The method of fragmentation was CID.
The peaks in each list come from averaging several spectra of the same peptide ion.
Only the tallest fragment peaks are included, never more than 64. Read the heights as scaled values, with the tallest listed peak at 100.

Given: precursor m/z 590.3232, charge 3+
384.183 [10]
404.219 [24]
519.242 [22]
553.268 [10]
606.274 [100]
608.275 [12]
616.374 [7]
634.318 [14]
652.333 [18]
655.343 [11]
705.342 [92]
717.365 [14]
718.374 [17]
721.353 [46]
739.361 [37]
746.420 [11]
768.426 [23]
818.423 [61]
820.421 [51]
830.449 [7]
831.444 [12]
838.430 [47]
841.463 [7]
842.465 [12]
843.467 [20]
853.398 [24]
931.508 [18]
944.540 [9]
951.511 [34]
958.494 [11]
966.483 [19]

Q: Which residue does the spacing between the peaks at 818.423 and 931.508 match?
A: For a gap of 113.085, the match is leucine or isoleucine (L/I), with residue mass 113.084.

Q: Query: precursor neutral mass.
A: That works out to 1767.948 Da: (m/z − 1.00728) × 3.

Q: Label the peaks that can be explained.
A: 404.219 [y4] | 519.242 [y5 +D] | 606.274 [y6 +S] | 705.342 [y7 +V] | 818.423 [y8 +L] | 931.508 [y9 +I] | 553.268 [b5] | 652.333 [b6 +V] | 739.361 [b7 +S] | 838.430 [b8 +V] | 951.511 [b9 +I] | 634.318 [b6-H2O] | 721.353 [b7-H2O] | 820.421 [b8-H2O]

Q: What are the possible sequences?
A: IHNTSVSVILVSDATGR (almost certain, 99%)

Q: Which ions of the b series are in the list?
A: b5, b6, b7, b8 and b9.

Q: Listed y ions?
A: y4, y5, y6, y7, y8 and y9.

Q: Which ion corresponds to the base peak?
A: m/z 606.274 corresponds to y6, i.e. the last 6 residues (SDATGR), charge 1+.